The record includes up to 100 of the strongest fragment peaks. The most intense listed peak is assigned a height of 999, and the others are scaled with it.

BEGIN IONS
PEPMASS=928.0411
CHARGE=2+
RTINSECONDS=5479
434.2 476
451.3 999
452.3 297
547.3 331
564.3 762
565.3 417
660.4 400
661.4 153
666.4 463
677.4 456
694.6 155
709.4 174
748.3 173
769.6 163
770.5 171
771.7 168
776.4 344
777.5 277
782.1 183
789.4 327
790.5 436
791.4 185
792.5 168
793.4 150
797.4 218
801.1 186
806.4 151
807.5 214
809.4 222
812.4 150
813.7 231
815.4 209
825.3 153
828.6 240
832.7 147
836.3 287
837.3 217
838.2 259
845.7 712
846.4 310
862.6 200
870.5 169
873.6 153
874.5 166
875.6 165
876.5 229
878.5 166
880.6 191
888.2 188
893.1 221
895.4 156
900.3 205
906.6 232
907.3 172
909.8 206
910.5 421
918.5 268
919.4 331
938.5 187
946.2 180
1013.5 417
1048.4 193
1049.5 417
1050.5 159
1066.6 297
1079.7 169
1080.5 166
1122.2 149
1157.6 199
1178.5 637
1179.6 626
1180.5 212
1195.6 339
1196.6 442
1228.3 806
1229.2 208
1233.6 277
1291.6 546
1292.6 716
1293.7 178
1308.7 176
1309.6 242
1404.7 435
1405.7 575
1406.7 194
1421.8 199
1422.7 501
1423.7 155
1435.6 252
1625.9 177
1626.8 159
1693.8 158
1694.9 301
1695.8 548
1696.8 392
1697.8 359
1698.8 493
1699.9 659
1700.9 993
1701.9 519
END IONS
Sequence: [TMTpro]-ELLEEMEILK[TMTpro]
Match confidence: firm
Modified residues: a TMTpro tag on the N-terminus and a TMTpro tag on K10; Molecular formula: C71[13C]14H145N13[15N]4O25S; Calculated monoisotopic mass: 1854.0669 Da; Matched intensity: 26%; Backbone bonds with an ion: 9 of 9; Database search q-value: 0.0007; From protein: Serine/threonine-protein kinase MRCK beta (CDC42BPB, Q9Y5S2); Organism: Homo sapiens; Residues the ladder does not order: none
Fragment matches: y1 = 451.3, y2 = 564.3, b7 = 1178.5, b8 = 1291.6, b1 = 434.2, y3 = 677.4, b9 = 1404.7, b6 = 1049.5, b3 = 660.4, y7 = 1195.6, b2 = 547.3, b4 = 789.4, y1 isotope = 452.3, y6 = 1066.6, b5 = 918.5, y9 = 1421.8, y8 = 1308.7, b6 isotope = 1050.5, b3 isotope = 661.4, y4 = 806.4

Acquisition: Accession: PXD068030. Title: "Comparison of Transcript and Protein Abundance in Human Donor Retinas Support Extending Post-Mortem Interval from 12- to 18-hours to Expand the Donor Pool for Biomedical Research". The sample comes from Homo sapiens. The sample: material: retina (macular punch inferior to fovea); mixed in multiplex: post-mortem interval 12 h and 18 h, 7 donors; fraction: high pH fraction 25% acetonitrile. Proteolytic enzyme: trypsin. Instrument used: Orbitrap Eclipse. Fragmentation used: CID. Expect fragment mass errors of up to 0.5 m/z.